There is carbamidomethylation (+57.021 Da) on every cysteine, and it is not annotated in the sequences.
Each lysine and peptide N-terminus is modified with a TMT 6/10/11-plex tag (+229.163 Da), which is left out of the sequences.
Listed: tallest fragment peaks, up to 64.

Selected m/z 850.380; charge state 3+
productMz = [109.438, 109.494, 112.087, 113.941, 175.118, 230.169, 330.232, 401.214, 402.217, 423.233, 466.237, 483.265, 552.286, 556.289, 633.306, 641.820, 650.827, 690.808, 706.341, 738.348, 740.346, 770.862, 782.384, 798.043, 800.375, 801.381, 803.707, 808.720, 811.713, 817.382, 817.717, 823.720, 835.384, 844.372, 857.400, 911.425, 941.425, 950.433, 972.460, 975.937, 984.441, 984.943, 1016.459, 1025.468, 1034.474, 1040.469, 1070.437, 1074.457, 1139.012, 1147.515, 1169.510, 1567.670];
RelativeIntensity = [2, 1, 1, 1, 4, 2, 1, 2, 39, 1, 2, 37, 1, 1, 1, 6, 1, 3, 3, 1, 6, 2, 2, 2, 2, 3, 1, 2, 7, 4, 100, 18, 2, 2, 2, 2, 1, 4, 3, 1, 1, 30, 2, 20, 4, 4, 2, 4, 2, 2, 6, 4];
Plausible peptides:
* GDPGPEEEEPGRPHGES[Phospho]PPNR, 0.99
Mods: phosphorylation on S17
Chemical formula: C100[13C]4H159N31[15N]O41P
Calculated monoisotopic mass: 2548.1183 Da
Explained intensity: 82%
Bonds covered: 11 of 20
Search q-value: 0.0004
Protein match: Coiled-coil domain-containing protein 9 isoform X1 (ccdc9, A0AC58HAW8)
Order not shown by the fragments: G1-D2, P3-G4, P5-E6, P10-R12, P13-H14, G15-E16, P18-N20
Marked peaks:
112.087: imm(R-NH3)
175.118: y1
230.169: tag ion
402.217: b2
466.237: y4-NH3
483.265: y4
552.286: y5-H3PO4
556.289: b4
641.820: y12-H3PO4++
690.808: y12++
706.341: y13-H3PO4++
738.348: y7-H3PO4
740.346: b12++
770.862: y14-H3PO4++
782.384: b6
817.717: precursor-H3PO4+++
835.384: y15-H3PO4++
844.372: precursor-H2O+++
857.400: b14++
911.425: b7
941.425: b16-H2O++
950.433: b16++
972.460: y9-H3PO4
984.943: b17-H3PO4++
1025.468: y19-H3PO4++
1040.469: b8
1070.437: y9
1074.457: y19++
1139.012: b20-H3PO4++
1169.510: b9

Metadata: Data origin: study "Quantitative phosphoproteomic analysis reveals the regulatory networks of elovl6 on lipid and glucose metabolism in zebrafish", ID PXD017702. Origin (species): Danio rerio. Enzymatic digestion was performed using trypsin. The instrument in this experiment was Q Exactive Plus; ions were fragmented by HCD.